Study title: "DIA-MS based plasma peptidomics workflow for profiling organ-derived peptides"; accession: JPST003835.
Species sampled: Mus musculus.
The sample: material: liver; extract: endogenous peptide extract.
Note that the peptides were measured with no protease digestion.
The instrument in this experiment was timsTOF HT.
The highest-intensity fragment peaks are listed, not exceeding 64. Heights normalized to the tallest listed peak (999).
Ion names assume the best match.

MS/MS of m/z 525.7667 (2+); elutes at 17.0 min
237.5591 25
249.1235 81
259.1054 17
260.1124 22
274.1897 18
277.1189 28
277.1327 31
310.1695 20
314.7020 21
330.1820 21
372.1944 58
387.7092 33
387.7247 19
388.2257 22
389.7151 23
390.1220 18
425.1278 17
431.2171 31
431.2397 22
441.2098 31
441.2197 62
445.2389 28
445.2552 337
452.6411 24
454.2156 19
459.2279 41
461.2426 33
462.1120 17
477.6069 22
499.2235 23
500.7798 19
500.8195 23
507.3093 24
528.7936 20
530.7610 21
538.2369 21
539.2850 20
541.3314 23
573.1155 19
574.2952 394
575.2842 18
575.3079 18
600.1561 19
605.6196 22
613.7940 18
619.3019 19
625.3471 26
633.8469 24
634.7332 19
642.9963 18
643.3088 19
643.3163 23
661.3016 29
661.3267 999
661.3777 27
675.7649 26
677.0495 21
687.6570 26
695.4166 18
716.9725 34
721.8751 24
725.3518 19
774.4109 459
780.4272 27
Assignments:
249.1235	a2+
259.1054	b2-H2O+
274.1897	y2+
277.1189	b2+
372.1944	b3-H2O+
387.7092	y8++
445.2552	y5+
459.2279	b4-H2O+
461.2426	y9++
574.2952	y6+
643.3163	y7-H2O+
661.3267	y7+
774.4109	y8+
Rank 1: EFLSEGGGVR (0.99)
Modifications: none
Elemental formula: C45H71N13O16
Backbone bonds with an ion: 6 of 9
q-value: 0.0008
Species: Mus musculus
Observed mass: 1049.519 Da
Residues the ladder does not order: V9-R10